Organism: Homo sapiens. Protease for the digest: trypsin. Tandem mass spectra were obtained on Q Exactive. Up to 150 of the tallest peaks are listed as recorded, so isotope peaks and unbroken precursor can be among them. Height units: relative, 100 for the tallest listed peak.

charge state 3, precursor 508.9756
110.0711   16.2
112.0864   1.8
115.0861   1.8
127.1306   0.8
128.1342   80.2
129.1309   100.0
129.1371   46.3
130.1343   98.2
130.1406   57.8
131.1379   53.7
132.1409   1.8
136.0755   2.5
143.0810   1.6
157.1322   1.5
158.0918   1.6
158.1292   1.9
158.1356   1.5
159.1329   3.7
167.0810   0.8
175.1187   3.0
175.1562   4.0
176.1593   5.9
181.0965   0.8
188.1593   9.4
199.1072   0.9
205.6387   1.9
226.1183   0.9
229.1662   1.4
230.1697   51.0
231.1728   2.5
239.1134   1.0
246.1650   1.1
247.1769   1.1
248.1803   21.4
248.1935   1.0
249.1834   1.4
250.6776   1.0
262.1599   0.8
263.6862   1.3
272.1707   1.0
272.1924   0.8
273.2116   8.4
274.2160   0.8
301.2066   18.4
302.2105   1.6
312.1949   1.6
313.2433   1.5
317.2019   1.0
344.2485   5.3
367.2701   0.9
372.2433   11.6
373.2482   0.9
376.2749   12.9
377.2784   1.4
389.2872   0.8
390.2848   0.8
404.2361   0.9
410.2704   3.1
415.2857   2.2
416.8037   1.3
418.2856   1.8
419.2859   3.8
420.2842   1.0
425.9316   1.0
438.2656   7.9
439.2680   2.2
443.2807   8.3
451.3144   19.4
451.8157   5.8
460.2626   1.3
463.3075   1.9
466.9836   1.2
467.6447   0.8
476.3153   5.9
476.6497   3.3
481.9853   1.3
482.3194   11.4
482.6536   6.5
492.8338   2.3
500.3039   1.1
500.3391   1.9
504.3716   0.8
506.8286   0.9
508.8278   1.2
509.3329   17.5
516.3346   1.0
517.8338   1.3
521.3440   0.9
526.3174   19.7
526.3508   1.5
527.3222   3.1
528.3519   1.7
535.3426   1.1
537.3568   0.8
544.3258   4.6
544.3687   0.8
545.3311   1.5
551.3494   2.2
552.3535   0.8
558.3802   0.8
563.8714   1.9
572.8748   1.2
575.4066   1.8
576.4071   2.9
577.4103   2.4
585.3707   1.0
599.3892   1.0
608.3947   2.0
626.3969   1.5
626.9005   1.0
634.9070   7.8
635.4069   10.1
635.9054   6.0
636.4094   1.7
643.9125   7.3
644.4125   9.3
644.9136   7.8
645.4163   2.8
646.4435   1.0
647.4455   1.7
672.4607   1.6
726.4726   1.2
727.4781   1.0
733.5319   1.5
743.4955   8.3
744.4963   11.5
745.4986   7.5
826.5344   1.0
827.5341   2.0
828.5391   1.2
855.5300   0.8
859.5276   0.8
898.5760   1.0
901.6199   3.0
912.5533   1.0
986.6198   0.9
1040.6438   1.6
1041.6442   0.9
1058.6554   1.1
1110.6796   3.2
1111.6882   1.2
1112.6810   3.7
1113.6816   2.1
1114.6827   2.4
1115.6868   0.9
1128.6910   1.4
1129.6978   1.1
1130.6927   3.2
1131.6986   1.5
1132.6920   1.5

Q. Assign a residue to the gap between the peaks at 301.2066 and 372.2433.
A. For a gap of 71.0367, the match is alanine (A), with residue mass 71.0371.

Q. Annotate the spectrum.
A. 376.2749 = y1; 733.5319 = y2; 367.2701 = y2^2; 901.6199 = y4; 451.3144 = y4^2; 301.2066 = b1; 372.2433 = b2; 443.2807 = b3; 492.8338 = y5-H3PO4^2; 528.3519 = y6-H3PO4^2; 563.8714 = y7-H3PO4^2; 526.3174 = b4-H3PO4; 273.2116 = a1; 344.2485 = a2; 415.2857 = a3; 476.3153 = precursor-H3PO4^3; 526.3508 = PAK[TMT6plex] internal; 230.1697 = cleaved tag; 127.1306 = reporter ion; 128.1342 = reporter ion; 129.1309 = reporter ion; 129.1371 = reporter ion; 130.1343 = reporter ion; 130.1406 = reporter ion; 131.1379 = reporter ion; 132.1409 = reporter ion isotope; 231.1728 = cleaved tag isotope; 274.2160 = a1 isotope; 302.2105 = b1 isotope; 373.2482 = b2 isotope; 377.2784 = y1 isotope; 451.8157 = y4^2 isotope; 476.6497 = precursor-H3PO4^3 isotope; 527.3222 = b4-H3PO4 isotope

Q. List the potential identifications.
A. [TMT6plex]-AAAT[Phospho]PAK[TMT6plex]K[TMT6plex], very high

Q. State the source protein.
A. Nucleolin (NCL, P19338), residues 89 to 96.

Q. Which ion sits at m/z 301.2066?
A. What appears at m/z 301.2066 is b1, namely the first residue (A), charge 1+.

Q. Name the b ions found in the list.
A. b1, b2 and b3.

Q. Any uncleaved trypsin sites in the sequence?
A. 1 missed, following K7.